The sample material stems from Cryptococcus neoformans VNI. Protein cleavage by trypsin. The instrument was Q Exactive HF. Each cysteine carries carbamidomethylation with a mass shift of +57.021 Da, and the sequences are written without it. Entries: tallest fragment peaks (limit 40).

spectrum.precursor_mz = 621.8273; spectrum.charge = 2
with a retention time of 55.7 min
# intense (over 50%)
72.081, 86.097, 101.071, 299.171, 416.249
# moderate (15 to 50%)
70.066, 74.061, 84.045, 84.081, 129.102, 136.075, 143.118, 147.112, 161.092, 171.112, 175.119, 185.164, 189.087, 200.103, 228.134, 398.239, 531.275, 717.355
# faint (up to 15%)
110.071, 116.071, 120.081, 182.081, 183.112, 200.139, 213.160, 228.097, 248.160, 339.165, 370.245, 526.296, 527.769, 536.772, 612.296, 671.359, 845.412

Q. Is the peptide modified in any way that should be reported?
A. No, there is none to report.

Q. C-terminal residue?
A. K, that is, lysine.

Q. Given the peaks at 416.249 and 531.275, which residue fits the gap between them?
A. The gap comes to 115.026. The residue that fits is aspartate (D), residue mass 115.027.

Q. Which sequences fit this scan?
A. VAQVQWDPATK (99%)

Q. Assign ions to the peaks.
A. 147.11: y1+ | 248.16: y2+ | 416.25: y4+ | 531.28: y5+ | 717.36: y6+ | 845.41: y7+ | 536.77: y9++ | 171.11: b2+ | 299.17: b3+ | 398.24: b4+ | 526.30: b5+ | 129.10: y1-H2O+ | 527.77: y9-H2O++ | 143.12: a2+ | 370.25: a4+ | 200.10: int AQ | 200.14: int QV-CO | 228.13: int QV | 70.07: immonium P | 72.08: immonium V | 74.06: immonium T | 84.05: immonium Q-NH3 | 84.08: immonium K-NH3 | 101.07: immonium Q

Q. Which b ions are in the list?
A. b2, b3, b4 and b5.